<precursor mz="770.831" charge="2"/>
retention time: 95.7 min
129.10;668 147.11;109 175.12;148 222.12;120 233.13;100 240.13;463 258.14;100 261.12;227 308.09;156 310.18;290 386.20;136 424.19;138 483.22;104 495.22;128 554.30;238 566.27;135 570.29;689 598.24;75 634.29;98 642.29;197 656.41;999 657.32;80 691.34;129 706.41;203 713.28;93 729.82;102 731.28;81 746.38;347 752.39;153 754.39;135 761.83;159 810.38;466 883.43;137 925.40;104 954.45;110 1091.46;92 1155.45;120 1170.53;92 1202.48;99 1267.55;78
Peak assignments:
  129.10 y1-H2O
  147.11 y1
  240.13 b2-H2O
  258.14 b2
  386.20 b3
  483.22 b4-H2O
  495.22 y4
  566.27 y5
  598.24 b5-H2O
  713.28 b6-H2O
  731.28 b6
  746.38 y7-CH4SO
  761.83 p-H2O^2
  810.38 y7
  925.40 y8
  1091.46 y10-CH4SO
  1155.45 y10
Peptide matches:
- EKQDDDPFANM[Oxidation]SK: 99%
Modifications: oxidation on M11 | Elemental formula: C63H97N17O26S | Bonds covered: 7 of 12 | Protein: ATP-binding cassette sub-family F member 1 (abcf1, A0A8M9PN87) | Location: 274-286 | Protein's organism: Danio rerio

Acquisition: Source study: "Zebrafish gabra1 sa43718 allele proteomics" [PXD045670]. Sampled organism(s): Danio rerio. Proteomics of whole brain homogenates from zebrafish larvae carrying the gabra1 sa43718 nonsense allele compared with wildtype siblings. Pools of nine brains per genotype with two biological replicates were analysed to find proteins with abnormal expression after loss of gabra1 function. The proteins underwent trypsin digestion. Mass spectrometer used: Q Exactive.